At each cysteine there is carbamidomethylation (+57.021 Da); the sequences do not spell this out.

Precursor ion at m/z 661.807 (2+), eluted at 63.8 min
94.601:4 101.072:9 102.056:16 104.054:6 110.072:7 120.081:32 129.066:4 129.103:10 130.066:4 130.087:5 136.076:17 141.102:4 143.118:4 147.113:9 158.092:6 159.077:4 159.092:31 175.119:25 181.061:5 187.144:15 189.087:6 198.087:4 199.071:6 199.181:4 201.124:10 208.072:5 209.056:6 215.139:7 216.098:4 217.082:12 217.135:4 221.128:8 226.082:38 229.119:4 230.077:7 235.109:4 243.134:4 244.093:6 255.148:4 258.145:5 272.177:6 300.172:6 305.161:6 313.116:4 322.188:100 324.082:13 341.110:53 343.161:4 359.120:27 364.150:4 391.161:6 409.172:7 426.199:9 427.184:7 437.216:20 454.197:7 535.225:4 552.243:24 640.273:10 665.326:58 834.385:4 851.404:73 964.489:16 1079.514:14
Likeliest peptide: ENDLWLDDFR
Confidence: 99%
Modified residues: none | Explained intensity: 72% | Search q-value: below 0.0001 | Neutral mass: 1321.599 Da | Order not fixed by the main ion series: E1-N2
Explained peaks: y2 322.188; y6 851.404; y5 665.326; b3-18 341.110; b2-18 226.082; imm F 120.081; imm W 159.092; b3 359.120; y1 175.119; y4 552.243; y3 437.216; y7 964.489; a1 102.056; y8 1079.514; b5-18 640.273; int(DL-28) 201.124; b4-18 454.197; int(ND) 230.077; y1-17 158.092; b2 244.093; y2-17 305.161; int(LW) 300.172; int(LW-28) 272.177; int(DL) 229.119; y6-17 834.385; int(NDL) 343.161; a2 216.098

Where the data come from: Digestion: trypsin. Peptide fragmentation: HCD.